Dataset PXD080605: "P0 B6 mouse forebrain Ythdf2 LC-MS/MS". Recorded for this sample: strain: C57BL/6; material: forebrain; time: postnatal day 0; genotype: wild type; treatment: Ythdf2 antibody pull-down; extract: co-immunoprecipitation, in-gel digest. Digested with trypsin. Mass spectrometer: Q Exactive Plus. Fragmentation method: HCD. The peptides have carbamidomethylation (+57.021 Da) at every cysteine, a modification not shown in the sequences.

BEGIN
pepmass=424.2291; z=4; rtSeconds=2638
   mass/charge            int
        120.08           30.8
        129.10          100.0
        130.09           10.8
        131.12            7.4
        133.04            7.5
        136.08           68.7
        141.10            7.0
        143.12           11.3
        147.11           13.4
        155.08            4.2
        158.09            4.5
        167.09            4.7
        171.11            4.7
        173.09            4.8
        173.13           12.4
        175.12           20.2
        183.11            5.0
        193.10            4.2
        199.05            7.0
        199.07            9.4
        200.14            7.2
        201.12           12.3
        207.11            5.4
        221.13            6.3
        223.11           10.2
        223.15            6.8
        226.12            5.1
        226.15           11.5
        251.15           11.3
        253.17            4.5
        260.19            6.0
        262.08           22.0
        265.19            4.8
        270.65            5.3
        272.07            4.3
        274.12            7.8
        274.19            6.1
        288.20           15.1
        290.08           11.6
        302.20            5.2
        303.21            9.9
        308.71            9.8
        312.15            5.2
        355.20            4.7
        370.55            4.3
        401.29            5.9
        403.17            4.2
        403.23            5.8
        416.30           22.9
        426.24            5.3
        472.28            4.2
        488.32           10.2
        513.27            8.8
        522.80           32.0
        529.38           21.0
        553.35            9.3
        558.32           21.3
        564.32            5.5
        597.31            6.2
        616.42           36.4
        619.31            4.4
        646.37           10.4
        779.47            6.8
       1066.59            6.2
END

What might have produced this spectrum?
LCEPKEASYSLIRK (high, 99%)

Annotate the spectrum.
129.10 y(1)-H2O | 130.09 y(1)-NH3 | 133.04 imm C(cam) | 136.08 imm Y | 147.11 y(1) | 200.14 y(3)-NH3 2+ | 265.19 y(4) 2+ | 274.12 b(2) | 303.21 y(2) | 308.71 y(5) 2+ | 355.20 int EPK | 403.17 b(3) | 416.30 y(3) | 426.24 int PKEA | 513.27 int PKEAS | 529.38 y(4) | 616.42 y(5) | 646.37 y(11) 2+ | 779.47 y(6) | 1066.59 y(9)